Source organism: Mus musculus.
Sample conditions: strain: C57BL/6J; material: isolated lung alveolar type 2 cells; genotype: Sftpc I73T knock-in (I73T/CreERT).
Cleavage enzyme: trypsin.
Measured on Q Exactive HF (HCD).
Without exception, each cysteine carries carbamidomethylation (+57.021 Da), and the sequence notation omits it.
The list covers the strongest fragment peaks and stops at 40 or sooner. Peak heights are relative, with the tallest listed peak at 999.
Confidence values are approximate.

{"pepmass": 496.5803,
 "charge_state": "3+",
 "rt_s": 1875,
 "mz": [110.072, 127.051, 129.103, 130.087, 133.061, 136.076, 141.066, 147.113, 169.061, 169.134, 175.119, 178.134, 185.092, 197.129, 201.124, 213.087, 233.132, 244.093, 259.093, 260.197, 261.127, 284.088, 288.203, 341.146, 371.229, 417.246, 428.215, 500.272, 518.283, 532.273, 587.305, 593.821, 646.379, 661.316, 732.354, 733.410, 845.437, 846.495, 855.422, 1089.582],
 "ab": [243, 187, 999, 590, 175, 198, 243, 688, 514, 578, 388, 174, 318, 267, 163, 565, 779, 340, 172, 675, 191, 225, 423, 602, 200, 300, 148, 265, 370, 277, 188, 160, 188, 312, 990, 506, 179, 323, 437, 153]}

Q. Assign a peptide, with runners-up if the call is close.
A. EGDPDQLSKEELK
Estimated confidence: 99%

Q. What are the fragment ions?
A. y1-18 (129.103) | y1-17 (130.087) | y1 (147.113) | b2-18 (169.061) | y2 (260.197) | b3-18 (284.088) | internal PDQ (341.146) | y3-18 (371.229) | y4-18 (500.272) | y4 (518.283) | y10^2 (593.821) | y5 (646.379) | y6 (733.410) | y7 (846.495) | y9 (1089.582)

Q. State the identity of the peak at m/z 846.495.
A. Ion: y7. m/z: 846.495. Corresponds to the last 7 residues (LSKEELK), charge 1+.

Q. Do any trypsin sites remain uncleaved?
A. The number of missed sites is 1: after K9.

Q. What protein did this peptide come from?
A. Protein S100-G (S100g, P97816), residues 21 to 33.